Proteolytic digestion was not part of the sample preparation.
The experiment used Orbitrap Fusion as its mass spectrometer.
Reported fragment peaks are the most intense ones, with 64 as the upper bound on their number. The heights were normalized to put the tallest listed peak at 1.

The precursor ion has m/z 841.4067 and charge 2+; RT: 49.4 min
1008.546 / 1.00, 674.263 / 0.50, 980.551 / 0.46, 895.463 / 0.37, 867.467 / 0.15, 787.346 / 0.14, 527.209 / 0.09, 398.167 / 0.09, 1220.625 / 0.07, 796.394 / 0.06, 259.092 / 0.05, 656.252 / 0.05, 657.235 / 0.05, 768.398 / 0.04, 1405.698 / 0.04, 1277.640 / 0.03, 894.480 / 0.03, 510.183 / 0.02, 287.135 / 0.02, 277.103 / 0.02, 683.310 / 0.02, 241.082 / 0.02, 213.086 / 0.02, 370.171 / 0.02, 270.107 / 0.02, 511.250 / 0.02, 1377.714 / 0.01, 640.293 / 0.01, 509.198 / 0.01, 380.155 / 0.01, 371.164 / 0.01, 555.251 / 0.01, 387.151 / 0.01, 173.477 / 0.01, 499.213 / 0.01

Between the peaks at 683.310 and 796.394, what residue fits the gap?
For a gap of 113.084, the match is leucine or isoleucine (L/I), with residue mass 113.084.

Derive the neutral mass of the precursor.
Neutral mass: 1680.799 Da; formula: (m/z − 1.00728) × 2.

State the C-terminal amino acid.
The residue is glutamate (E).

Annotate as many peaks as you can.
y2 277.103; y6 674.263; y7 787.346; b5 555.251; b6 683.310; b7 796.394; b8 895.463; b9 1008.546; b11 1220.625; b12 1277.640; b13 1405.698; y2-H2O 259.092; y3-H2O 387.151; y6-H2O 656.252; y6-NH3 657.235; a7 768.398; a8 867.467; a9 980.551; a13 1377.714; internal PD 213.086; internal PDG 270.107; internal PDGQ 398.167; internal PDGQE 527.209

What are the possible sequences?
GPERDQLVIPDGQEE
Assignment confidence: confident
Runners-up: none

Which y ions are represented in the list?
y2, y6 and y7.

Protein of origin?
Golgi membrane protein 1 (GOLM1, Q8NBJ4), residues 317 to 331.

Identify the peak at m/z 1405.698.
Ion b13 is the peak at m/z 1405.698: the first 13 residues (GPERDQLVIPDGQ), charge 1+.